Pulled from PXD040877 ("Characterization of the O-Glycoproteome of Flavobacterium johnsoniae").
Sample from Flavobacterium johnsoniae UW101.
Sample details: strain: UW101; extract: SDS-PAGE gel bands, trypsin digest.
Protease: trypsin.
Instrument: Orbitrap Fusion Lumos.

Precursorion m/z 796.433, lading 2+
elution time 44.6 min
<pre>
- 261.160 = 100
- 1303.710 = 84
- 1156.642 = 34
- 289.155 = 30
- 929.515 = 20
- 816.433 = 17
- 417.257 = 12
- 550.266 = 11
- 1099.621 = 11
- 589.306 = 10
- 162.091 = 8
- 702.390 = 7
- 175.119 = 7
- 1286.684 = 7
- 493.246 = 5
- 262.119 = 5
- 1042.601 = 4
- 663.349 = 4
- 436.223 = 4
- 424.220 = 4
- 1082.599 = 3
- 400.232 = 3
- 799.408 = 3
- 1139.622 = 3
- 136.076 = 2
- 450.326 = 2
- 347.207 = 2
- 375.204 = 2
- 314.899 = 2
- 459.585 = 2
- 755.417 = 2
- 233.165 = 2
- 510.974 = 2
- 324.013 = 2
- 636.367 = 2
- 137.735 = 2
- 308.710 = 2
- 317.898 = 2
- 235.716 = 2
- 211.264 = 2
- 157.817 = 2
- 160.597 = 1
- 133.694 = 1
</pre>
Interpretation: [Delta:H(2)C(2)]-YVFGGLINLGDNKR
Confidence: 85%
Other candidates: nothing close
Mods: an acetaldehyde adduct on the N-terminus | Monoisotopic mass: 1590.8518 Da | Backbone bonds with an ion: 10 of 13 | Neutral mass: 1590.851 Da
Annotated peaks:
<pre>
- 261.160 = 100 [a_2]
- 1303.710 = 84 [y_12]
- 1156.642 = 34 [y_11]
- 289.155 = 30 [b_2]
- 929.515 = 20 [y_8]
- 816.433 = 17 [y_7]
- 417.257 = 12 [y_3]
- 550.266 = 11 [b_5]
- 1099.621 = 11 [y_10]
- 589.306 = 10 [y_5]
- 162.091 = 8 [a_1]
- 702.390 = 7 [y_6]
- 175.119 = 7 [y_1]
- 1286.684 = 7 [y_12-NH3]
- 493.246 = 5 [b_4]
- 262.119 = 5 [int. FGG]
- 1042.601 = 4 [y_9]
- 663.349 = 4 [b_6]
- 436.223 = 4 [b_3]
- 424.220 = 4 [n/a]
- 1082.599 = 3 [y_10-NH3]
- 400.232 = 3 [y_3-NH3]
- 799.408 = 3 [y_7-NH3]
- 1139.622 = 3 [y_11-NH3]
- 136.076 = 2 [immonium Y]
- 450.326 = 2 [n/a]
- 347.207 = 2 [n/a]
- 375.204 = 2 [int. FGGL]
- 314.899 = 2 [n/a]
- 459.585 = 2 [n/a]
- 755.417 = 2 [n/a]
- 233.165 = 2 [n/a]
- 510.974 = 2 [n/a]
- 324.013 = 2 [n/a]
- 636.367 = 2 [n/a]
- 137.735 = 2 [n/a]
- 308.710 = 2 [n/a]
- 317.898 = 2 [n/a]
- 235.716 = 2 [n/a]
- 211.264 = 2 [n/a]
- 157.817 = 2 [n/a]
- 160.597 = 1 [n/a]
- 133.694 = 1 [n/a]
</pre>